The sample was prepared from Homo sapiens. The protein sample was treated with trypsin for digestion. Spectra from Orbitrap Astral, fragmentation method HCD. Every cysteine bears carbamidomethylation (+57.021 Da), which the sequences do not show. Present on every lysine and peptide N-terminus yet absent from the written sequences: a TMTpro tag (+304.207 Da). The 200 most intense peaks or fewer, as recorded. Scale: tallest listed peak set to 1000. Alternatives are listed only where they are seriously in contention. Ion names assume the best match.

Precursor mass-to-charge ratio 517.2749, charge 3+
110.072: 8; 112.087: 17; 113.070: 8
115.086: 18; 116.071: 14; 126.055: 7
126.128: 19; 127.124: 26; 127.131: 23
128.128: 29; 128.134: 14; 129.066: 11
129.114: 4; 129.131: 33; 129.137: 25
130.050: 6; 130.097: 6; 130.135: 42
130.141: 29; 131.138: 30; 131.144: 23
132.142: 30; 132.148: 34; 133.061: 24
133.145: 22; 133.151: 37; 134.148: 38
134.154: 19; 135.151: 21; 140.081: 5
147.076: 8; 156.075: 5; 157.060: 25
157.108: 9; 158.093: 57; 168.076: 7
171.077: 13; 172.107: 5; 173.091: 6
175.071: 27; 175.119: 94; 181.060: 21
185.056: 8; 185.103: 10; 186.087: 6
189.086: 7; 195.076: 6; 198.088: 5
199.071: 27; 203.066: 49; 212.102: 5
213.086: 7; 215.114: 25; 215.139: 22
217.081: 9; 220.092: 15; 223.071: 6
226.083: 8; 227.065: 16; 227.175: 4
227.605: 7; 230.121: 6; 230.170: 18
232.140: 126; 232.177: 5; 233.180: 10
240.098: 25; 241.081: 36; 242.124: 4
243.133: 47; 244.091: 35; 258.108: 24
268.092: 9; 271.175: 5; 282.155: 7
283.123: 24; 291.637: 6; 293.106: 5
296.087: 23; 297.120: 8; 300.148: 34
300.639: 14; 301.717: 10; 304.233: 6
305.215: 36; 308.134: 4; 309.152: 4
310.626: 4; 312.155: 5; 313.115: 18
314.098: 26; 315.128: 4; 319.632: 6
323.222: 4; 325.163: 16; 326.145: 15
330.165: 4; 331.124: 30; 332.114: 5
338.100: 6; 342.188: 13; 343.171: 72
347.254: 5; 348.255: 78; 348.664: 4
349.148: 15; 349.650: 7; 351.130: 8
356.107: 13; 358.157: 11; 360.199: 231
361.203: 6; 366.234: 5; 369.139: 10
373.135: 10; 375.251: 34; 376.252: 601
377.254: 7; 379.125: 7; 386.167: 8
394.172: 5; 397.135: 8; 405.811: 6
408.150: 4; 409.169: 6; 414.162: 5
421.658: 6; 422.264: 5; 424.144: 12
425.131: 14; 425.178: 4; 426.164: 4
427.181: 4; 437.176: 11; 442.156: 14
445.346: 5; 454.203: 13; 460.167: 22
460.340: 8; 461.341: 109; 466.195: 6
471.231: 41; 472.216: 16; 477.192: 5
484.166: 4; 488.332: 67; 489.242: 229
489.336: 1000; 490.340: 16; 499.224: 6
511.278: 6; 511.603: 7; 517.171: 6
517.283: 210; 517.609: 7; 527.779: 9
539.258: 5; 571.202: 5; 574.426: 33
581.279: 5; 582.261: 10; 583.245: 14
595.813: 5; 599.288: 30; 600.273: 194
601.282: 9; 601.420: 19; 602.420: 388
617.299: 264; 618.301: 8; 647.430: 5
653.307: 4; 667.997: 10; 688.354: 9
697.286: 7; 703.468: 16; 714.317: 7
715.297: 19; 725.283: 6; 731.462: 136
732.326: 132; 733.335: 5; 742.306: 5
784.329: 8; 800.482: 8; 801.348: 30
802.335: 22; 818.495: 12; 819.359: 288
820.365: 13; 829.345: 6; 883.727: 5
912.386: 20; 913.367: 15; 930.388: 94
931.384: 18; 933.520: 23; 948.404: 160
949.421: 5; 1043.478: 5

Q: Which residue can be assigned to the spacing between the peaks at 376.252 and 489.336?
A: Taking the difference yields 113.084, in agreement with leucine or isoleucine (L/I), residue mass 113.084.

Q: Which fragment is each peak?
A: y(1) +R at 175.119 | y(2) +G at 232.140 | y(3) +Q at 360.199 | y(4) +E at 489.242 | y(5) +Q at 617.299 | y(5)^2+ at 309.152 | y(6) +D at 732.326 | y(7) +S at 819.359 | y(8) +E at 948.404 | b(1) +A at 376.252 | b(2) +I at 489.336 | b(3) +I at 602.420 | b(4) +E at 731.462 | b(5) +S at 818.495 | b(6) +D at 933.520 | y(1)-H2O at 157.108 | y(1)-NH3 at 158.093 | y(2)-NH3 at 215.114 | y(3)-H2O at 342.188 | y(3)-NH3 at 343.171 | y(4)-H2O at 471.231 | y(4)-NH3 at 472.216 | y(5)-H2O at 599.288 | y(5)-NH3 at 600.273 | y(5)-H2O^2+ at 300.148 | y(5)-NH3^2+ at 300.639 | y(6)-H2O at 714.317 | y(6)-NH3 at 715.297 | y(6)-NH3^2+ at 358.157 | y(7)-H2O at 801.348 | y(7)-NH3 at 802.335 | y(8)-H2O at 930.388 | y(8)-NH3^2+ at 466.195 | y(9)-H2O at 1043.478 | b(5)-H2O at 800.482 | a(1) at 348.255 | a(2) at 461.341 | a(3) at 574.426 | a(4) at 703.468 | precursor-NH3^3+ at 511.603 | int. SD-CO at 175.071 | int. SD-H2O at 185.056 | int. QG at 186.087 | int. ES-CO at 189.086 | int. ES-H2O at 199.071 | int. SD at 203.066 | int. IE-CO at 215.139 | int. ES at 217.081 | int. II at 227.175 | int. QE-H2O at 240.098 | int. IE at 243.133 | int. DQ at 244.091 | int. QE at 258.108 | int. EQG-H2O at 297.120 | int. IES-H2O at 312.155 | int. SDQ-H2O at 313.115 | int. EQG at 315.128 | int. IES at 330.165 | int. SDQ at 331.124 | int. DQE at 373.135 | int. QEQ at 386.167 | int. ESDQ at 460.167 | Imm-R-NH3 at 112.087 | Imm-R at 129.114 | whole tag at 305.215 | tag reporter at 126.128 | tag reporter at 127.124 | tag reporter at 127.131 | tag reporter at 128.128 | tag reporter at 128.134 | tag reporter at 129.131 | tag reporter at 129.137 | tag reporter at 130.135 | tag reporter at 130.141 | tag reporter at 131.138 | tag reporter at 131.144 | tag reporter at 132.142 | tag reporter at 132.148 | tag reporter at 133.145 | tag reporter at 133.151 | tag reporter at 134.148 | tag reporter at 134.154 | tag reporter at 135.151 | y(3) isotope at 361.203 | b(1) isotope at 377.254 | b(2) isotope at 490.340 | y(5)-NH3 isotope at 601.282 | y(5) isotope at 618.301 | y(6) isotope at 733.335 | y(7) isotope at 820.365 | y(8)-H2O isotope at 931.384

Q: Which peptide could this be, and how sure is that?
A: AIIESDQEQGR [confident, 99%]

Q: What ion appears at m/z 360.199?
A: The peak at m/z 360.199 is y(3): the last 3 residues (QGR), charge 1+.